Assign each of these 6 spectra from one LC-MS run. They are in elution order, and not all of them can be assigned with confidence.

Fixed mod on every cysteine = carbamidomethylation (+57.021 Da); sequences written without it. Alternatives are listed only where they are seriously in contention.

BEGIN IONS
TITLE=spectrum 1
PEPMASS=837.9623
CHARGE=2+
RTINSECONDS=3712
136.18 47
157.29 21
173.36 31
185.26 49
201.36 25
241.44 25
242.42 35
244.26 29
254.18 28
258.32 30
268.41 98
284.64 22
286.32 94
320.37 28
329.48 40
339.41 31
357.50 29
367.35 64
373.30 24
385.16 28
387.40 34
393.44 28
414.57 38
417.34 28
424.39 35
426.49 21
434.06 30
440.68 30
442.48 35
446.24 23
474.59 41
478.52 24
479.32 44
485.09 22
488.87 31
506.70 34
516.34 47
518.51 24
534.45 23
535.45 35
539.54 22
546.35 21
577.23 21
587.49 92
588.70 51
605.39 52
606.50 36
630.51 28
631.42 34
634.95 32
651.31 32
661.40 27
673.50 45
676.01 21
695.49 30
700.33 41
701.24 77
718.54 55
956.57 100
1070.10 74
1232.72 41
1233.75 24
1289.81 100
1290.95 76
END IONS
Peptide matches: {"IATVGYLPTQQDVLR isolated at M+1": 0.90}
Intensity explained: 42%
Ions assigned:
mz,ion
1289.81,y11
956.57,y8
286.32,b3
587.49,b6-H2O
1290.95,y11 M+1
367.35,b4-H2O
718.54,b7
605.39,b6
185.26,b2
136.18,imm. Y
1232.72,y10
442.48,b5
424.39,b5-H2O
535.45,y9++
387.40,y3
258.32,a3
357.50,a4
385.16,b4
630.51,y5
1233.75,y10 M+1
157.29,a2 or y1-H2O

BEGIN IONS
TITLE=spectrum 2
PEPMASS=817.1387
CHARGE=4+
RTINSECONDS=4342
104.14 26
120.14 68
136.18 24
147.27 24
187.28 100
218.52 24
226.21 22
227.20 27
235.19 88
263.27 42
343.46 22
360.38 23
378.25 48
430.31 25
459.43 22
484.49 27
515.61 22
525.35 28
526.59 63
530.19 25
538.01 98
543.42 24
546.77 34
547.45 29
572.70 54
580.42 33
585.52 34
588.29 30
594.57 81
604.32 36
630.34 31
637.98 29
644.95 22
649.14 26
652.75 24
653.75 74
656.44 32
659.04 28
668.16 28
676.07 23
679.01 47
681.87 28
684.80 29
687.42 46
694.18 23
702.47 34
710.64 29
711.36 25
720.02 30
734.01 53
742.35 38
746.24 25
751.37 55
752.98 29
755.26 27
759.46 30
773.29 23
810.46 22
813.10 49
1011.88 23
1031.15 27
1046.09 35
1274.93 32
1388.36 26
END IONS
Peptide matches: {"MMVDKDGDVTITNDGATILSMMDVDHQIAK isolated at M+1": 0.65}
Ions assigned:
mz,ion
235.19,a2
653.75,b12++ or y18+++
687.42,y19+++
263.27,b2
546.77,b10++
588.29,b5-NH3
637.98,y11++
104.14,imm. M
711.36,y6
147.27,y1
810.46,y7
459.43,y4

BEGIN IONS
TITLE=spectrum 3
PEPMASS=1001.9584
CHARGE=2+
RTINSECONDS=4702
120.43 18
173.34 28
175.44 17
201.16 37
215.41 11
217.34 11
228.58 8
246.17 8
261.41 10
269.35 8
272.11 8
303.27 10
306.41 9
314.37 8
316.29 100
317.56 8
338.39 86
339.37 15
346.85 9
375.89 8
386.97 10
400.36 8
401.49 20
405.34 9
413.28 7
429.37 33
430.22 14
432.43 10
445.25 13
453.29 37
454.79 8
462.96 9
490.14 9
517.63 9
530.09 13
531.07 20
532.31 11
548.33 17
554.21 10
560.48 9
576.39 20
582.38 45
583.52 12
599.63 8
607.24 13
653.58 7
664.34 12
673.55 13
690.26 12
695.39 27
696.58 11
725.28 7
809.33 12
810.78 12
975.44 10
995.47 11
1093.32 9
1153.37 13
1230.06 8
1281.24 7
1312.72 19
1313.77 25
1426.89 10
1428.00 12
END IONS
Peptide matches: {"SLDLFNCEITN(deam)LEDYR": 0.60, "SLDLFN(deam)CEITNLEDYR": 0.10}
The fragments leave the site open.
Ions assigned (first sequence):
mz,ion
316.29,b3
338.39,y2
582.38,y4
453.29,y3
201.16,b2
429.37,b4
173.34,a2
695.39,y5
1313.77,y10
401.49,a4
576.39,b5
120.43,imm. F
548.33,a5
175.44,y1
673.55,b6-NH3
690.26,b6
583.52,y4 M+1
696.58,y5 M+1

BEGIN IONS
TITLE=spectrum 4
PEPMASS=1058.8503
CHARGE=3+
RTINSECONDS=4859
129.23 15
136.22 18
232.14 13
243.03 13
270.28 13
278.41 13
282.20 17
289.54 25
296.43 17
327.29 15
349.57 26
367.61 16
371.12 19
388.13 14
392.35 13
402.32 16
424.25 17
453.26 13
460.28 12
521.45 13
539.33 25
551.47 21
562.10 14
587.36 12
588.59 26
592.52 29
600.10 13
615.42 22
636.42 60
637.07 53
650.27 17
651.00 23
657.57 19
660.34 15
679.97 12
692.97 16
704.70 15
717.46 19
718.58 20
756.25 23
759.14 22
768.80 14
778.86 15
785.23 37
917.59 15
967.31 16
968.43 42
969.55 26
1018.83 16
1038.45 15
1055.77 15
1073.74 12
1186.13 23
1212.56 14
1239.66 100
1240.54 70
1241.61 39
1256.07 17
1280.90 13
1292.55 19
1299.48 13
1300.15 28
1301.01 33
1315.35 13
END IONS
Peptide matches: {"KSDLFQEDLYPPTAGPDPALTAEEWLGGR isolated at M+1": 0.40, "KSDLFQ(deam)EDLYPPTAGPDPALTAEEWLGGR": 0.35}
A deamidated peptide is hard to tell from a heavier isotope of the unmodified one.
Ions assigned (first sequence):
mz,ion
1239.66,b10
1240.54,b10 M+1
968.43,y19++
785.23,y15++
1300.15,y12
588.59,y5
289.54,y3
1292.55,y24++
717.46,y6 or b12++
136.22,imm. Y
296.43,b5++
1018.83,y9
402.32,y4
917.59,y8

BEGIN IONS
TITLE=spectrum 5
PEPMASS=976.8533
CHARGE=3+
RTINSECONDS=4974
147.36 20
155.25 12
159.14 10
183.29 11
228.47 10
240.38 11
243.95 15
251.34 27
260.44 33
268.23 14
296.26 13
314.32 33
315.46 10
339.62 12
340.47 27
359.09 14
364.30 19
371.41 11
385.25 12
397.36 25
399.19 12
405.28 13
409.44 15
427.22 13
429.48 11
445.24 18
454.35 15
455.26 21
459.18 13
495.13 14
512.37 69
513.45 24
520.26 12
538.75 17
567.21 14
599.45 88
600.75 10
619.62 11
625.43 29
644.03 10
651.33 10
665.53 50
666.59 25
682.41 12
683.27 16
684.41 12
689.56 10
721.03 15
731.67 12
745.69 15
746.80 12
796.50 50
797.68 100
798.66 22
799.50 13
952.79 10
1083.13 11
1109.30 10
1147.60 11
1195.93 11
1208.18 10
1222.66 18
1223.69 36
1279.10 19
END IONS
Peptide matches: {"IHISDVMPTDLPGLEDLGVQPTPLELK isolated at M+1": 0.80, "IHISDVMPTDLPGLEDLGVQ(deam)PTPLELK": 0.05}
A deamidated peptide is hard to tell from a heavier isotope of the unmodified one.
Ions assigned (first sequence):
mz,ion
797.68,y7
599.45,y5
665.53,b6
796.50,b7
260.44,y2
251.34,b2
666.59,b6 M+1
798.66,y7 M+1
147.36,y1
364.30,b3
1222.66,b11
745.69,b14++
371.41,y3-H2O
952.79,b18++

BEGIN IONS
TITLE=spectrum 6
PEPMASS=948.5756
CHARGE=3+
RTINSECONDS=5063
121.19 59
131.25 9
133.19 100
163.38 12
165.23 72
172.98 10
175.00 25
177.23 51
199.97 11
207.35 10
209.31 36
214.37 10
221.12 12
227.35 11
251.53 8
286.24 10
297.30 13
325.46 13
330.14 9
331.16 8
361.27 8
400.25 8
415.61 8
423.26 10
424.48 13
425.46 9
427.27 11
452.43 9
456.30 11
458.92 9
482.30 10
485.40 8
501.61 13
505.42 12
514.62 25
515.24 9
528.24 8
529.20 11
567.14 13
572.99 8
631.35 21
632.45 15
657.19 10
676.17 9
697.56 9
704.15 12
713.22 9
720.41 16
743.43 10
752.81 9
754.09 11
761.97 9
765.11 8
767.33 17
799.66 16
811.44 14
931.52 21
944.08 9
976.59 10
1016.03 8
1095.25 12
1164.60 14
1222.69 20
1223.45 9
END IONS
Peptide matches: none found

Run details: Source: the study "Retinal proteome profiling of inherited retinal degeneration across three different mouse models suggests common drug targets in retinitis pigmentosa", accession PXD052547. Source organism: Mus musculus. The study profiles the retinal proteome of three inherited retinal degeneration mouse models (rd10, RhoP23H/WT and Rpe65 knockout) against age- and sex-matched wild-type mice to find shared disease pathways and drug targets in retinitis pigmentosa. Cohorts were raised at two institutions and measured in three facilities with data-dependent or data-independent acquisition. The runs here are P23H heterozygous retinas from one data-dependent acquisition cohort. Experimental condition: material: retina; genotype: RhoP23H/WT heterozygous; health: retinitis pigmentosa model (autosomal dominant). The proteins underwent trypsin digestion. Peptides were fragmented with HCD and the spectra were recorded on Orbitrap Fusion Lumos. Low-resolution MS/MS; allow 0.5 m/z on fragment masses.